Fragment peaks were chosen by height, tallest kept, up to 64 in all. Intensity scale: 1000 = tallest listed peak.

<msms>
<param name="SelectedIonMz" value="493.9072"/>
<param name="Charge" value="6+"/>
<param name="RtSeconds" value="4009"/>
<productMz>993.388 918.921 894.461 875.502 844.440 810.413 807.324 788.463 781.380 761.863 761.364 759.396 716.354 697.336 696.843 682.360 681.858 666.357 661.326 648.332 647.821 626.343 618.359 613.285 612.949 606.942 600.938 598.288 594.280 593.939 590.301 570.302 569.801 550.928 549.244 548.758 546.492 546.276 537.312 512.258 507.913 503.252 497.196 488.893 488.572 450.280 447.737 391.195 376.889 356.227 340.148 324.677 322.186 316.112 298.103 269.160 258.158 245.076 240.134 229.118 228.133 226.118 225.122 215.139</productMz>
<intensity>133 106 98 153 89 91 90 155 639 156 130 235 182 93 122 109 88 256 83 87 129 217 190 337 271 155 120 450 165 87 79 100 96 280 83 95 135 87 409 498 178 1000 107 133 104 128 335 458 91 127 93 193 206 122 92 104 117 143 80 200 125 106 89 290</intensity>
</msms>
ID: KGGLSTGDKPGGEHAEEEGVEIDESKFR
Certainty: 0.99
PTMs: none
Chemical formula: C124H196N36O48
Theoretical neutral mass: 2957.4003 Da
Precursor error: -0.2 ppm
Order not shown by the fragments: K1-L4, S5-D8, P10-H14, F27-R28
Assigned peaks: 503.252 = y8-18(2+) | 781.380 = y6 | 512.258 = y8(2+) | 391.195 = y6(2+) | 537.312 = y4 | 613.285 = b19(3+) iso1 | 447.737 = y7(2+) | 550.928 = b17(3+) | 612.949 = b19(3+) | 666.357 = y5 | 322.186 = y2 | 229.118 = int. VE | 324.677 = y5-18(2+) | 716.354 = b8 | 507.913 = b16(3+) | 761.863 = b16(2+) iso1 | 245.076 = int. DE | 761.364 = b16(2+) | 450.280 = y3 | 356.227 = b4 | 228.133 = int. GGL | 316.112 = int. EEG | 696.843 = b15(2+) | 226.118 = b3-17 | 918.921 = b19(2+) | 269.160 = y4(2+) | 894.461 = y7 | 298.103 = int. EEG-18 | 844.440 = b9 | 593.939 = b18(3+) | 661.326 = b14(2+) | 590.301 = y10(2+)

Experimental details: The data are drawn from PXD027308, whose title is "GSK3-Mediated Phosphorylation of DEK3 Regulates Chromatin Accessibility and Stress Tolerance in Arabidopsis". The specimen is from Arabidopsis thaliana. Sample conditions: material: seedling nuclei; time: 10 days old; genotype: DEK3 T313D-GFP (phospho-mimic); treatment: GFP immunoprecipitation; extract: anti-GFP pull-down of cross-linked nuclear extract. The protease here was trypsin. Spectra were recorded on Q Exactive using HCD fragmentation.